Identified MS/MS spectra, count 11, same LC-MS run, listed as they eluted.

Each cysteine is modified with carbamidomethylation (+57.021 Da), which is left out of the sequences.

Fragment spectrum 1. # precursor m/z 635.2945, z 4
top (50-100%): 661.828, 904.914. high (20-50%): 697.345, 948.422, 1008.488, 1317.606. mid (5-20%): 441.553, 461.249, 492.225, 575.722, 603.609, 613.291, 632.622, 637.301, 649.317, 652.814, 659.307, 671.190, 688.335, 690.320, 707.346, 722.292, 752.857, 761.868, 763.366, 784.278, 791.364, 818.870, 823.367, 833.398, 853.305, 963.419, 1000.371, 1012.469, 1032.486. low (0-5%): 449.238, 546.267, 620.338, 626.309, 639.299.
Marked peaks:
  461.25 y5
  690.32 y8 +GGD
  791.36 y9 +T
  963.42 y11 +GD
  546.27 y12++ +K
  1317.61 y14 +PE
  659.31 y14++
  763.37 y16++ +HA
  904.91 y19++ +PGE
  603.61 y19+++
  948.42 y20++ +S
  632.62 y20+++
  818.87 y17-H2O++
  492.23 internal-PGEHA
Proposed peptide: ADAGSQLSPGEHAPEKGDTGGDSAAGR [probable, 90%]
Precursor error: +4.3 ppm
Bonds covered: 9 of 26
Source protein: E3 ubiquitin protein ligase (BN1205_037050, B6KSW5)
Position in protein: 381-407
Stretches of unproven order: A1-L7, P9-E11, H12-A13, P14-E15, G17-D18, G20-D22, S23-R27

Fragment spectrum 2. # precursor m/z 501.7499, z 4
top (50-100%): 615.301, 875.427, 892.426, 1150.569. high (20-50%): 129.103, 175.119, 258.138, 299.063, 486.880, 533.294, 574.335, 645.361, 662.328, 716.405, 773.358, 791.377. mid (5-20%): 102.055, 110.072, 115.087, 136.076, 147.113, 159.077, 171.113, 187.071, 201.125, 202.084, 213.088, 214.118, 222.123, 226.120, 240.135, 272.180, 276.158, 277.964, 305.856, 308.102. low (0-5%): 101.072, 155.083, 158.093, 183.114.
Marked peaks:
  147.11 y1 +K
  276.16 y2 +E
  533.29 y4 +EK
  662.33 y5 +E
  791.38 y6 +E
  892.43 y7 +T
  171.11 b2 +VA
  129.10 y1-H2O
  214.12 internal-AAA
  101.07 imm Q
  102.06 imm E
Proposed peptide: VAAAGEQEVEKTEEEKEK [probable, 90%]
Precursor error: +0.5 ppm
Bonds covered: 7 of 17
Source protein: Hyaluronan/mRNA-binding family protein (BN1205_058780, A0A0F7UUM4)
Position in protein: 191-208
Stretches of unproven order: V1-A2, A3-K11, E15-K16

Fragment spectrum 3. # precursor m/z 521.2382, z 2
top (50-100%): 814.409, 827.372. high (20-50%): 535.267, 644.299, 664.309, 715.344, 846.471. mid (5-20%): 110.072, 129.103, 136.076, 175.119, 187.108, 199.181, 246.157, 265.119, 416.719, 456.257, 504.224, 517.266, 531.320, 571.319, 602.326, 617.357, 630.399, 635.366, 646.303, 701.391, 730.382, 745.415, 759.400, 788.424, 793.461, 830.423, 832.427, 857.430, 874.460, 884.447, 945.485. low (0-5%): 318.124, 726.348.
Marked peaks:
  175.12 y1 +R
  535.27 y4 +SLC
  664.31 y5 +E
  827.37 y6 +Y
  318.12 y2-NH3
  646.30 y5-H2O
  187.11 a2
  136.08 imm Y
Proposed peptide: DVYESLCR [secure, 99%]
Precursor error: +2.1 ppm
Bonds covered: 4 of 7
Source protein: Prolyl 4-hydroxylase subunit alpha-2 (P4HA2, O15460)
Position in protein: 288-295
Stretches of unproven order: D1-V2, S5-C7

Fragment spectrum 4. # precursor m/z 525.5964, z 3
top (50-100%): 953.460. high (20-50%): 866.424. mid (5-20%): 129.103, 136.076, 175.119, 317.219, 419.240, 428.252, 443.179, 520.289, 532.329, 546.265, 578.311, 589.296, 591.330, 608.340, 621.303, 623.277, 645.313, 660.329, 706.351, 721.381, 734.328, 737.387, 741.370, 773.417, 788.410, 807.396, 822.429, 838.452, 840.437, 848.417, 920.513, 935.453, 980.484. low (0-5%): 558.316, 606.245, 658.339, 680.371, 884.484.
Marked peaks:
  175.12 y1 +R
  419.24 y3 +PF
  520.29 y4 +T
  591.33 y5 +A
  706.35 y6 +D
  578.31 b7
  741.37 b8 +Y
  136.08 imm Y
Proposed peptide: AAAVHGAYQDATPFR [secure, 99%]
Precursor error: +2.3 ppm
Bonds covered: 7 of 14
Stretches of unproven order: A1-A7, P13-F14

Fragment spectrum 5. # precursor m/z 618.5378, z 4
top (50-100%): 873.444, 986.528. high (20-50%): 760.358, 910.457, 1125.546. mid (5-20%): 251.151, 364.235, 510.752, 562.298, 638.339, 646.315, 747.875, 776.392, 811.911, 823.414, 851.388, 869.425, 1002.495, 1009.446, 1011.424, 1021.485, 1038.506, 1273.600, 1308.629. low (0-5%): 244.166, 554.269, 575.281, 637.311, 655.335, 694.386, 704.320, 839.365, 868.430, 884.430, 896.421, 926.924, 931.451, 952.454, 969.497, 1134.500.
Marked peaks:
  244.17 y2 +PK
  931.45 y9
  1002.50 y10 +A
  655.34 y13++ +GLH
  747.88 y16++ +GGA
  776.39 y17++ +G
  811.91 y18++ +A
  869.43 y19++ +D
  926.92 y20++ +D
Proposed peptide: AAEFAEDDAGGGAGLHASHASSAFPK [probable, 90%]
Precursor error: +2.9 ppm
Bonds covered: 9 of 25
Source protein: Putative activating signal cointegrator 1 complex subunit 3 family 1 ASCC3L1 (BN1205_063760, A0A125YK31)
Position in protein: 402-427
Stretches of unproven order: A1-E6, G11-A13, G14-H16, S18-F24, P25-K26

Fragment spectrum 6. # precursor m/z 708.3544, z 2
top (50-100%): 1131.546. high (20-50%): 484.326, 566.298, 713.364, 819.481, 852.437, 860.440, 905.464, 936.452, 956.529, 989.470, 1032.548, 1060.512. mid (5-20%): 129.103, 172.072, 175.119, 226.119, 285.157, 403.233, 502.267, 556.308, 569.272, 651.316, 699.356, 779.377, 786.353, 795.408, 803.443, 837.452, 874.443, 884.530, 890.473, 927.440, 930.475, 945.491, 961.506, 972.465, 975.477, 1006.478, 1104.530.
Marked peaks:
  403.23 y5
  566.30 y6 +Y
  713.36 y7 +F
  860.44 y8 +F
  989.47 y9 +E
  1060.51 y10 +A
  1131.55 y11 +A
  172.07 b2 +NG
  285.16 b3 +I
  129.10 y1-H2O
  972.47 y9-NH3
  699.36 p-H2O++
Proposed peptide: NGIAAEFFYGAGAK [secure, 99%]
Precursor error: +4.3 ppm
Bonds covered: 8 of 13
Stretches of unproven order: N1-G2, G10-K14

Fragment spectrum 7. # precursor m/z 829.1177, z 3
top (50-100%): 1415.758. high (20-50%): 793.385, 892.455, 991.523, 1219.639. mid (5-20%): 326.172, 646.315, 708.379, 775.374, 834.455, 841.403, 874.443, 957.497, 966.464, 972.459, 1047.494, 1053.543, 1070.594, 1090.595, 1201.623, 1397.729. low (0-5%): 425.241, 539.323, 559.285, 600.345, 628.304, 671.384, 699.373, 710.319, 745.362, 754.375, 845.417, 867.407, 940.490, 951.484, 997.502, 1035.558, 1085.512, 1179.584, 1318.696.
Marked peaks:
  559.29 y5
  646.32 y6 +S
  793.39 y7 +F
  892.46 y8 +V
  991.52 y9 +V
  1090.60 y10 +V
  1219.64 y11 +E
  1318.70 y12 +V
  1415.76 y13 +P
  708.38 y13++
  957.50 b11
  1070.59 b12 +L
  628.30 y6-H2O
  775.37 y7-H2O
  874.44 y8-H2O
  1201.62 y11-H2O
  1397.73 y13-H2O
  699.37 y13-H2O++
  940.49 b11-NH3
  1053.54 b12-NH3
  326.17 internal-PVE
  425.24 internal-PVEV
Proposed peptide: LVSNGIGSTGALPVEVVVFSSSHTK [probable, 90%]
Precursor error: +3.6 ppm
Bonds covered: 10 of 24
Source protein: ribose-5-phosphate isomerase (BN1205_092300, B9QKE6)
Position in protein: 130-154
Stretches of unproven order: L1-A11, S21-K25

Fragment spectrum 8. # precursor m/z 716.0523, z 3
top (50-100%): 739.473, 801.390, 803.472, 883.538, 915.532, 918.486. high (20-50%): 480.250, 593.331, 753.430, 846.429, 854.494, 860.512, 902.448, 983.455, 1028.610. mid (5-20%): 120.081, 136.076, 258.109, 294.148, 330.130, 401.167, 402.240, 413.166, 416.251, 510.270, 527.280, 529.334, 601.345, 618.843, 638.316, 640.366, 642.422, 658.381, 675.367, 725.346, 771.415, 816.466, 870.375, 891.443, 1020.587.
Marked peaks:
  294.15 y2 +M(ox)K
  480.25 y4 +SV
  593.33 y5 +I
  803.47 y7 +PL
  402.24 y7++
  918.49 y8 +D
  658.38 b7
  416.25 y4-CH4SO
  529.33 y5-CH4SO
  642.42 y6-CH4SO
  739.47 y7-CH4SO
  854.49 y8-CH4SO
  258.11 b3-H2O
  527.28 b6-H2O
  640.37 b7-H2O
Proposed peptide: TSSIVGILNDEVDPLISVM(ox)K [probable, 90%]
Precursor error: +5.2 ppm
Bonds covered: 6 of 19
Source protein: 26S proteasome regulatory subunit 4 homolog (BN1205_085800, B9Q1S5)
Position in protein: 157-176
Stretches of unproven order: T1-I7, L8-V12, P14-L15, S17-V18, M19-K20

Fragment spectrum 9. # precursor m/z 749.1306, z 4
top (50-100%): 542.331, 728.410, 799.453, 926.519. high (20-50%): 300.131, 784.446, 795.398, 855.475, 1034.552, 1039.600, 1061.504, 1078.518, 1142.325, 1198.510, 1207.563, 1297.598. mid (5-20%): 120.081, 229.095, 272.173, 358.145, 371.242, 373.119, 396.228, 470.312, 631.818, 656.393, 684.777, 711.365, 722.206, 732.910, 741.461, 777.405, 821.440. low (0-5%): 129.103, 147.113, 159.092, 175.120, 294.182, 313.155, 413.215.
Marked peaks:
  147.11 y1 +K
  542.33 y5
  728.41 y6 +W
  799.45 y7 +A
  229.10 b2 +NN
  300.13 b3 +A
  413.22 b4 +I
  129.10 y1-H2O
  396.23 internal-PGIQ
  120.08 imm F
  159.09 imm W
Proposed peptide: NNAIVGNIGHFDNEVDMAGLLAWPGIQK [probable, 90%]
Precursor error: +2.3 ppm
Bonds covered: 7 of 27
Stretches of unproven order: V5-L21, P24-Q27

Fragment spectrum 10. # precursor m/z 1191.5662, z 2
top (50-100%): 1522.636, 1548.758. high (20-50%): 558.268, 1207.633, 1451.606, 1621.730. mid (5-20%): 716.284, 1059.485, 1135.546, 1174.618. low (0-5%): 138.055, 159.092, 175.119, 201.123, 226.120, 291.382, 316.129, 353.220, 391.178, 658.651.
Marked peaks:
  175.12 y1 +R
  558.27 y4 +GYY
  1451.61 y12
  1522.64 y13 +A
  1621.73 y14 +V
  353.22 b4-H2O
  201.12 internal-VT
  391.18 internal-FGW
  159.09 imm W
Proposed peptide: GLVTFGWVANTAEEFSDGYYR [probable, 90%]
Precursor error: +9.0 ppm
Bonds covered: 5 of 20
Source protein: Glycerophosphodiester phosphodiesterase family protein (BN1205_078070, B9PLI7)
Position in protein: 312-332
Stretches of unproven order: G1-W7, N10-D17, G18-Y20

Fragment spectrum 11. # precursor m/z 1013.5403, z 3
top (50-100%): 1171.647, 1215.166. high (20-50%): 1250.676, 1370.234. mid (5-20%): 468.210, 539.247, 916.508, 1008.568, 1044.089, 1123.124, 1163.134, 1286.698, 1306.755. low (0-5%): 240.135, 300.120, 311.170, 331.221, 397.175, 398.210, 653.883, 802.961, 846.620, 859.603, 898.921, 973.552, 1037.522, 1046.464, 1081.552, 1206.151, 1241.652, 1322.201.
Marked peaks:
  331.22 y2 +RR
  1306.76 y11
  653.88 y11++
  916.51 y16++
  1008.57 y18++ +AL
  1044.09 y19++ +A
  1123.12 y21++ +SA
  1171.65 y22++ +P
  1215.17 y23++ +S
  1250.68 y24++ +A
  1370.23 y27++ +PAA
  300.12 b3 +(ac)-ADA
  397.18 b4 +P
  468.21 b5 +A
  539.25 b6 +A
  1163.13 y22-NH3++
  1206.15 y23-H2O++
  240.14 internal-APA
  311.17 internal-APAA
Proposed peptide: (ac)-ADAPAAASPSAAALPAELDALLHALELDRR [probable, 90%]
Precursor error: +5.2 ppm
Bonds covered: 12 of 29
Source protein: Glycerate kinase (BN1205_103860, V4ZCI9)
Position in protein: 2-31
Stretches of unproven order: A1-A3, S10-A11, A13-L14, P15-D19, A20-D28

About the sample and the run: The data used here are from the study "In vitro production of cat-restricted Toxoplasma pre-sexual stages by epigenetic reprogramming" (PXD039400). Species in the dataset: Homo sapiens and Toxoplasma gondii RH. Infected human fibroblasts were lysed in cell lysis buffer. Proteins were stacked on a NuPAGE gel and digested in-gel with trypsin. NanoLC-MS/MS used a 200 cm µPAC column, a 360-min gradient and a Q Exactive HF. Experimental condition: strain: RH AP2XII-1 mAID / AP2XI-2 mAID; material: infected human foreskin fibroblast cells; genotype: AP2XII-1 and AP2XI-2 conditional double knockdown (auxin-inducible degron); treatment: indole-3-acetic acid (AP2 depletion); time: 48 h; medium: DMEM with 10% fetal bovine serum. Protein digestion was performed with trypsin. MS instrument: Q Exactive HF.